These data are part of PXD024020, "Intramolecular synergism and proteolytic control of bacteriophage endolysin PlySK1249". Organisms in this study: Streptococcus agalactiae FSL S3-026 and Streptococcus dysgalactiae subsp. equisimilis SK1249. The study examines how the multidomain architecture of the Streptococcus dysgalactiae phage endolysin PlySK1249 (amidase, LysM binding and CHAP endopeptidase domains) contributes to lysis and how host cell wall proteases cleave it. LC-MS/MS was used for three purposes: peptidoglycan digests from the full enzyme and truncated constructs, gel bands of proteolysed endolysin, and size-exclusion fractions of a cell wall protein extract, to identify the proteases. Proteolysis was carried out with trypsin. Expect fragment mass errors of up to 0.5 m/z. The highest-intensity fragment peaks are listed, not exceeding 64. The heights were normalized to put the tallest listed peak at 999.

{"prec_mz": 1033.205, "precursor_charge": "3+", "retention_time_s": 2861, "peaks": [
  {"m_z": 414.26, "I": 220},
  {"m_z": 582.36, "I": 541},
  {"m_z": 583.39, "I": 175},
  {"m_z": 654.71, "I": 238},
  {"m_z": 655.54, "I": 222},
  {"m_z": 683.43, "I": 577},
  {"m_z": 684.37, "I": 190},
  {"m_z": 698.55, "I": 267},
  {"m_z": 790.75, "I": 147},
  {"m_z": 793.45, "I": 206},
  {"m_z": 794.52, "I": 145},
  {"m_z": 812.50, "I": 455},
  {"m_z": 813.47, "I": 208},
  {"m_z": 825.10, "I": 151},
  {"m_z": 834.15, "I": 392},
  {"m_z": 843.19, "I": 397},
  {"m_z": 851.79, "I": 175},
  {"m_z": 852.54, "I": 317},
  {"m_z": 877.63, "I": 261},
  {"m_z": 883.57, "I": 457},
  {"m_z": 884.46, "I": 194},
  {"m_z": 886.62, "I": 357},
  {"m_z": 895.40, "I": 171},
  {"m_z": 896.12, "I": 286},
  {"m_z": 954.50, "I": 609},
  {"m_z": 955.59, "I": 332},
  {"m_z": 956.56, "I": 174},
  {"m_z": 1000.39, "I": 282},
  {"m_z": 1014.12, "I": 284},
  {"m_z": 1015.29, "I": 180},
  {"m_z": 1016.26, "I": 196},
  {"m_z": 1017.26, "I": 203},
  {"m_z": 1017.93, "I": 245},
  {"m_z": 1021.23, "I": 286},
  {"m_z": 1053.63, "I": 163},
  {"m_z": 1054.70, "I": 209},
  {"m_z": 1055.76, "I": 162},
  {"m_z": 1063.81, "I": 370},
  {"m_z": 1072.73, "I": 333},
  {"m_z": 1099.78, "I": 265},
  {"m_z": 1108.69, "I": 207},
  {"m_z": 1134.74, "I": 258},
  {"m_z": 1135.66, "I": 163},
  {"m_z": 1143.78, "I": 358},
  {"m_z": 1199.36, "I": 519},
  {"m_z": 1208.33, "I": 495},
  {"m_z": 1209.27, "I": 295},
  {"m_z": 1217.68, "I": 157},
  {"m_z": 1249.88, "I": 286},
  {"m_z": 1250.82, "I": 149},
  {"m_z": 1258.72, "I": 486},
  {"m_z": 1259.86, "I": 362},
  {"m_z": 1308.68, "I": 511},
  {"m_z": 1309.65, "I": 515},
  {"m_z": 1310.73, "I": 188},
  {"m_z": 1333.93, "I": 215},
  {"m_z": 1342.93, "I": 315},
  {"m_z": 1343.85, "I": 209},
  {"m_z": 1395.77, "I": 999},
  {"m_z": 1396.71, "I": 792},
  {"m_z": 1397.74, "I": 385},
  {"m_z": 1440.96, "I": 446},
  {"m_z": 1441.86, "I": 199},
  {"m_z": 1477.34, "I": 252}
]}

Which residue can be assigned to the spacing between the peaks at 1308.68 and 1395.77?
The peaks are 87.09 apart, matching serine (S) with residue mass 87.03.

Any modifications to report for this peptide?
Negative.

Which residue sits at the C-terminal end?
It is lysine (K).

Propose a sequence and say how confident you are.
{"EEVKPTQTSVSQSTTVSPASVAAETPAPVAK": 0.99}

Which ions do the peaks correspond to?
414.26,y4
582.36,y6 +PA
683.43,y7 +T
812.50,y8 +E
883.57,y9 +A
954.50,y10 +A
1053.63,y11 +V
1308.68,y14 +PAS
1395.77,y15 +S
698.55,y15²⁺
1072.73,b21²⁺
1208.33,b24²⁺ +AAE
1342.93,b27²⁺ +TPA
1440.96,b29²⁺ +PV
793.45,b15-H2O²⁺
886.62,b17-H2O²⁺
1014.12,b20-H2O²⁺
1333.93,b27-H2O²⁺
895.40,b17²⁺ or b8-H2O
1000.39,y21²⁺ or b9
1134.74,b23-H2O²⁺ or y24-H2O²⁺
1143.78,y24²⁺ or b23²⁺
813.47,y8+i
884.46,y9+i
955.59,y10+i
1309.65,y14+i
1396.71,y15+i

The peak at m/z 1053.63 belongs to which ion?
The peak at m/z 1053.63 is assigned to y11, which represents the last 11 residues (VAAETPAPVAK), charge 1+.

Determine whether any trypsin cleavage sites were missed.
Zero missed sites.

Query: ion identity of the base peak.
Identity of m/z 1395.77: y15 - the last 15 residues (SPASVAAETPAPVAK), charge 1+.

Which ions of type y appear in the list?
y4, y6, y7, y8, y9, y10, y11, y14 and y15.